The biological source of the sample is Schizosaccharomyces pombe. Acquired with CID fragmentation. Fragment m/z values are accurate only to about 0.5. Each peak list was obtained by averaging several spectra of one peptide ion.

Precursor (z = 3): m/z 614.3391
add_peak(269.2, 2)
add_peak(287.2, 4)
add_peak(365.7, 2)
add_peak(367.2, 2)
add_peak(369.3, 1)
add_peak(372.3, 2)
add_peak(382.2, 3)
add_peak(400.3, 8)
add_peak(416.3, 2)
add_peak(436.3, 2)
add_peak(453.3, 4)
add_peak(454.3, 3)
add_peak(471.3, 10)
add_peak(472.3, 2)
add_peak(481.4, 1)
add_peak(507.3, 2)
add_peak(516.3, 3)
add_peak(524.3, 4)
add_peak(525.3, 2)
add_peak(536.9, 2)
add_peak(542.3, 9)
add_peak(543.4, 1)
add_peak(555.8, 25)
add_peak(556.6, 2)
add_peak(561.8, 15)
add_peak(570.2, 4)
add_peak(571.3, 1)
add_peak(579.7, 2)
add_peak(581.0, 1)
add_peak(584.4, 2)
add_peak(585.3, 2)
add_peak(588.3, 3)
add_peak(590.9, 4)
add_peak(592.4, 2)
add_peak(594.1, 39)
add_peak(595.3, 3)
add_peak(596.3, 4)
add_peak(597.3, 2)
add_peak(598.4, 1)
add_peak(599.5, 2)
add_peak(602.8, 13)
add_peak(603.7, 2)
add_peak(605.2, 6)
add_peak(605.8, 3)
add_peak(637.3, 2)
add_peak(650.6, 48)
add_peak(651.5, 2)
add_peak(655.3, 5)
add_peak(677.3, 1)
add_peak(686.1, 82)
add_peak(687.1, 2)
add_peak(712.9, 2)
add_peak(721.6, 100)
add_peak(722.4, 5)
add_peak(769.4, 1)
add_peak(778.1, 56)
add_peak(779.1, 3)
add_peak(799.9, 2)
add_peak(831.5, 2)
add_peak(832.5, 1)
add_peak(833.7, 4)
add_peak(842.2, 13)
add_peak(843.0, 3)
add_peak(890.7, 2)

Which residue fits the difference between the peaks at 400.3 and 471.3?
Peak-to-peak difference 71.0; matches alanine (A), residue mass 71.0.

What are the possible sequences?
* ASQLAAINQLTTLFHGR, probability 0.99

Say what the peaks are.
b3 (287.2), a4 (372.3), b4-H2O (382.2), b4 (400.3), b5-H2O (453.3), b5 (471.3), b5 M+1 (472.3), y4 (516.3), b6-H2O (524.3), b6-H2O M+1 (525.3), b6 (542.3), b6 M+1 (543.4), y15^3 (561.8), y10^2 (594.1), y11^2 (650.6), y12^2 (686.1), y13^2 (721.6), y14^2 (778.1), y15^2 (842.2)

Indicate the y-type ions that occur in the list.
y4, y10, y11, y12, y13, y14 and y15.

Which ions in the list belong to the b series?
b3, b4, b5 and b6.

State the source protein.
Probable acetolactate synthase small subunit (SPBC14C8.04, O60086), residues 203 to 219.